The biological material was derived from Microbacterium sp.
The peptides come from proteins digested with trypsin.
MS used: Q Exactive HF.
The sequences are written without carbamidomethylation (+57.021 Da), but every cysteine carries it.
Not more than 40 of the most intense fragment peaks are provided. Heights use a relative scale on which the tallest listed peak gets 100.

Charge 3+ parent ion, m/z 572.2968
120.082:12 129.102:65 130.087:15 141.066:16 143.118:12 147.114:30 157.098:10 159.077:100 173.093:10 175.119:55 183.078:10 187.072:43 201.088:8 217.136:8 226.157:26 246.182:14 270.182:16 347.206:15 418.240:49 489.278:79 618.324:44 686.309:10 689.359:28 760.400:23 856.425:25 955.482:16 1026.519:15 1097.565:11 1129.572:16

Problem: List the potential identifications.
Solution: VGIVERDADAAEAATAR (prob. 95%)

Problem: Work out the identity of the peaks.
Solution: 175.12 is y1, 347.21 is y3, 418.24 is y4, 489.28 is y5, 618.32 is y6, 689.36 is y7, 760.40 is y8, 157.10 is b2, 270.18 is b3, 955.48 is b9, 1026.52 is b10, 1097.57 is b11, 129.10 is a2, 159.08 is DA-CO internal, 173.09 is AT internal, 183.08 is AE-H2O internal, 187.07 is DA internal, 201.09 is AE internal

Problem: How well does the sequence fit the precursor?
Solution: From the calculated m/z, 572.2955, an error of +2.3 ppm follows.

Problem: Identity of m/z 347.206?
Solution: The peak at m/z 347.206 belongs to y3, i.e. the last 3 residues (TAR), charge 1+.